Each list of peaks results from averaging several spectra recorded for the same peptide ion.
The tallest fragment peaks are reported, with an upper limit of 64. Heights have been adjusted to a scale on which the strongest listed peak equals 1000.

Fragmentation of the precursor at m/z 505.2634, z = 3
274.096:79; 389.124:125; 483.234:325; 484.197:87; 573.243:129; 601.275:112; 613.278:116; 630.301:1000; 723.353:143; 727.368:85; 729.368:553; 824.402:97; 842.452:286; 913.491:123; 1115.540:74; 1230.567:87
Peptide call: VALDSDALVFGGHGR [0.99]
PTMs: none | Chemical formula: C66H104N20O21 | Monoisotopic mass: 1512.7685 Da | Intensity explained: 84%
Explained peaks: y5 at 483.234 | y6 at 630.301 | y7 at 729.368 | y8 at 842.452 | y9 at 913.491 | y11 at 1115.540 | y12 at 1230.567 | b6 at 601.275 | y6-NH3 at 613.278 | int. SDA at 274.096 | int. DSDA at 389.124

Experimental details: Origin (species): Zea mays. Fragmentation was done with CID.